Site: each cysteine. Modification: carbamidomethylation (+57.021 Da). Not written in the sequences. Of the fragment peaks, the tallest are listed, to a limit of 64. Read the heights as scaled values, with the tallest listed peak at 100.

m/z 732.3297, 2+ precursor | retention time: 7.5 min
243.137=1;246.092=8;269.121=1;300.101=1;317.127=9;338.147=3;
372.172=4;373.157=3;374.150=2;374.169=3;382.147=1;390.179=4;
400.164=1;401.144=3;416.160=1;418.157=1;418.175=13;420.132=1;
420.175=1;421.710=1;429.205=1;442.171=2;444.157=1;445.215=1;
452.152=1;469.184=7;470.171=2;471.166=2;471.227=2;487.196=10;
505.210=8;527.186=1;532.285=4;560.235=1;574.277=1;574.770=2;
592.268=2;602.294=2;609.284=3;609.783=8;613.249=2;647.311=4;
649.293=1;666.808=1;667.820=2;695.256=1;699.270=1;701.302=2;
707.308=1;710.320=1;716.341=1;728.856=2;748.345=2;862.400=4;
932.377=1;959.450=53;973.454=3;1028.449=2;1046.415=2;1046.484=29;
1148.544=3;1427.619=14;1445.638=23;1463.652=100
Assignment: MNATSPNTDANTAR, probability 99%
Mods: none | Intensity explained: 71% | Bonds covered: 9 of 13 | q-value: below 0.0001 | Measured neutral mass: 1462.645 Da | Residues whose order the peaks leave open: A10-R14
Annotated peaks:
243.137=1 [none];246.092=8 [b2];269.121=1 [none];300.101=1 [b3-NH3];317.127=9 [b3];338.147=3 [none];
372.172=4 [none];373.157=3 [none];374.150=2 [none];374.169=3 [int NATS];382.147=1 [none];390.179=4 [a4];
400.164=1 [b4-H2O];401.144=3 [b4-NH3];416.160=1 [none];418.157=1 [none];418.175=13 [b4];420.132=1 [none];
420.175=1 [none];421.710=1 [none];429.205=1 [none];442.171=2 [none];444.157=1 [none];445.215=1 [none];
452.152=1 [none];469.184=7 [none];470.171=2 [none];471.166=2 [none];471.227=2 [y9-H2O 2+];487.196=10 [b5-H2O];
505.210=8 [b5];527.186=1 [none];532.285=4 [y5];560.235=1 [none];574.277=1 [y11 2+];574.770=2 [none];
592.268=2 [none];602.294=2 [none];609.284=3 [none];609.783=8 [y12 2+];613.249=2 [none];647.311=4 [y6];
649.293=1 [none];666.808=1 [y13 2+];667.820=2 [none];695.256=1 [none];699.270=1 [b7-NH3];701.302=2 [none];
707.308=1 [none];710.320=1 [none];716.341=1 [none];728.856=2 [none];748.345=2 [y7];862.400=4 [y8];
932.377=1 [b9];959.450=53 [y9];973.454=3 [none];1028.449=2 [none];1046.415=2 [none];1046.484=29 [y10];
1148.544=3 [none];1427.619=14 [none];1445.638=23 [none];1463.652=100 [precursor]

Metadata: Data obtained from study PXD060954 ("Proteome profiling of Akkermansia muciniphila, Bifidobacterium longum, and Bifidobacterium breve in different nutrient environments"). The sample was taken from Akkermansia muciniphila ATCC BAA-835. Sample conditions: strain: ATCC BAA-835; treatment: monoculture; medium: BHI base medium; material: cell pellet; time: 24 h. The peptides come from proteins digested with trypsin. The mass spectrometer used for acquisition was timsTOF Pro.